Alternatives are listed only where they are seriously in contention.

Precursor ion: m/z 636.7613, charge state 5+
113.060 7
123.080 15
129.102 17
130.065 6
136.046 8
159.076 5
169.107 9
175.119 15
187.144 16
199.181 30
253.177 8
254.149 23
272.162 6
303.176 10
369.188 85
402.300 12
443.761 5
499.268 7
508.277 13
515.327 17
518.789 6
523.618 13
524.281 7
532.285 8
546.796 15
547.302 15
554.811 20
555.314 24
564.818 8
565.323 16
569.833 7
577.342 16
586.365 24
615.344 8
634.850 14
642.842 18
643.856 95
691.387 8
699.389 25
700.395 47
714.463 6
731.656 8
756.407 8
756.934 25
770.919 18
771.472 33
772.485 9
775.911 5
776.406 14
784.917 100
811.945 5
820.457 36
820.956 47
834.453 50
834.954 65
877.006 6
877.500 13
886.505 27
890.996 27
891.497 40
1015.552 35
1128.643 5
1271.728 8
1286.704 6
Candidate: RPDPTLWRVYLNGVLIGTIEDGKALVQR
Est. probability: 0.99
Also possible: none in contention
Formula: C144H235N41O40; Calculated mass: 3178.7615 Da; Precursor mass error: +2.7 ppm; Bonds covered: 18 of 27; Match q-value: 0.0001; From protein: DNA-directed RNA polymerase subunit beta (PF1564, Q8U0M3); Location: 511-538; Observed mass: 3178.770 Da; Order not fixed by the main ion series: R1-D3, P4-Y10, L25-V26
Peak assignments: y1 175.119 | y2 303.176 | y4 515.327 | y5 586.365 | y6 714.463 | y7 771.472 | y8 886.505 | y8²⁺ 443.761 | y9 1015.552 | y9²⁺ 508.277 | y10 1128.643 | y10²⁺ 564.818 | y11²⁺ 615.344 | y12 1286.704 | y12²⁺ 643.856 | y13²⁺ 700.395 | y14²⁺ 756.934 | b3 369.188 | b10²⁺ 642.842 | b11²⁺ 699.389 | b12²⁺ 756.407 | b13²⁺ 784.917 | b13³⁺ 523.618 | b14²⁺ 834.453 | b15²⁺ 890.996 | y9-H2O²⁺ 499.268 | y12-H2O²⁺ 634.850 | y13-H2O²⁺ 691.387 | b13-H2O²⁺ 775.911 | b13-NH3²⁺ 776.406 | GT internal 159.076 | IGT-H2O internal 254.149 | IGT internal 272.162 | b14²⁺ isotope 834.954 | b15²⁺ isotope 891.497

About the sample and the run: Biological source: Pyrococcus furiosus. His-tag pulldown on MagneHis beads from lysed cells, acetone precipitation, SDS-PAGE with 23 gel slices, in-gel trypsin digestion, C18 nanoLC, Q Exactive HF DDA Top30; Mascot-merged results per lane. The sample: material: His-tag affinity eluate from cell lysate; genotype: His-tagged rpoD (RNA polymerase subunit D); treatment: pulldown bait: His-tagged RNA polymerase; time: 12 hours growth; medium: half-strength SME with yeast extract, peptone, pyruvate; setting: 95 °C, anaerobic. Proteins were subjected to digestion with trypsin. Instrument: Q Exactive HF.